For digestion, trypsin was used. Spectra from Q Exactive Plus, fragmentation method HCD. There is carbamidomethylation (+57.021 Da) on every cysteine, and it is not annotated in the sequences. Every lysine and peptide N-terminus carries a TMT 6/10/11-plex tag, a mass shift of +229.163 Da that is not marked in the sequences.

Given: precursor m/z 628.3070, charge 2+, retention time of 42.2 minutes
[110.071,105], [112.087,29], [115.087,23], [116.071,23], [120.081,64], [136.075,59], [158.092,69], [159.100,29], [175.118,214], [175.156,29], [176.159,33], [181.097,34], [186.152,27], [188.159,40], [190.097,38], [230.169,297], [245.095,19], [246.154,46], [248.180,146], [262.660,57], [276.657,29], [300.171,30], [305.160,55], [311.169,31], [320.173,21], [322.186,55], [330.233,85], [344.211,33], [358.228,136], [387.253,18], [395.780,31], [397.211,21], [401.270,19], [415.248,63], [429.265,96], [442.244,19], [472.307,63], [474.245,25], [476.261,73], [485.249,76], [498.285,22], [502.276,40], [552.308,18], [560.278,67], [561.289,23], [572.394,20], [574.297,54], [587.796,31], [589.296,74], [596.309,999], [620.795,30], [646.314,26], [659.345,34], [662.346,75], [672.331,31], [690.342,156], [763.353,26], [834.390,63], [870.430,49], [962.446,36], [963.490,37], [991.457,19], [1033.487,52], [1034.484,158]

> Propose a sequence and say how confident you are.
QACTPM[+15.9949]FR - 99%

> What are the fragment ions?
112.087 is Imm-R-NH3; 120.081 is Imm-F; 158.092 is y1-NH3; 175.118 is y1; 230.169 is cleaved tag; 305.160 is y2-NH3; 322.186 is y2; 330.233 is a1; 358.228 is b1; 401.270 is a2; 429.265 is b2; 502.276 is y4-CH4SO; 589.296 is b3; 596.309 is precursor-CH4SO 2+; 662.346 is a4; 672.331 is b4-H2O; 690.342 is b4; 763.353 is y6-CH4SO; 834.390 is y7-CH4SO; 870.430 is b6-CH4SO

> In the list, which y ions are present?
y1 and y2.

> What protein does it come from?
Serine hydroxymethyltransferase, mitochondrial (Shmt2, Q9CZN7), residues 341 to 348.